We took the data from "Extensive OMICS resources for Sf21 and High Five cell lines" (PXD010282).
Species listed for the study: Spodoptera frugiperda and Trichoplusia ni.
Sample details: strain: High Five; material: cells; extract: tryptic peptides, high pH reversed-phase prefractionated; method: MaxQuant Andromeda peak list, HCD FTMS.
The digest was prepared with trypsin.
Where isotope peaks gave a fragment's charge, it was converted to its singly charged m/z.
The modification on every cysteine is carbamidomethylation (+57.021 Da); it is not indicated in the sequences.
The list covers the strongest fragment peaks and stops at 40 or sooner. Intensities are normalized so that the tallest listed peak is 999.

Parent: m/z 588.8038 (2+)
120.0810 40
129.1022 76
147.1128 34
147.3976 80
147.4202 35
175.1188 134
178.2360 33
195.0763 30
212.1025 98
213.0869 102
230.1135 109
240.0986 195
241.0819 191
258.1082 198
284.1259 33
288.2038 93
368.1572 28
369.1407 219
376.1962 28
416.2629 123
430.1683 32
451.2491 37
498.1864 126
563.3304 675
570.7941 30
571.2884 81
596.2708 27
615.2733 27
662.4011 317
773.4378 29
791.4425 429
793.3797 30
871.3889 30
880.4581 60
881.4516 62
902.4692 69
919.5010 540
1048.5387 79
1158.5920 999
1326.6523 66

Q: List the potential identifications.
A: QEQEVFQLR - confident, 99%

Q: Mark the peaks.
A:
* 563.3304 = y4
* 919.5010 = y7
* 791.4425 = y6
* 662.4011 = y5
* 369.1407 = b3-NH3
* 258.1082 = b2
* 240.0986 = b2-H2O
* 241.0819 = b2-NH3
* 175.1188 = y1
* 498.1864 = b4-NH3
* 416.2629 = y3
* 230.1135 = a2
* 288.2038 = y2
* 1048.5387 = y8
* 902.4692 = y7-NH3
* 120.0810 = imm. F
* 451.2491 = y7-H2O(2+)
* 871.3889 = b7-H2O
* 773.4378 = y6-H2O
* 368.1572 = b3-H2O
* 596.2708 = b5-H2O

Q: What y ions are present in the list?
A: y1, y2, y3, y4, y5, y6, y7 and y8.

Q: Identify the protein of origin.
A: Transforming acidic coiled-coil-containing protein 2-like (LOC113498922, A0A7E5W2Z2, Trichoplusia ni), residues 297 to 305.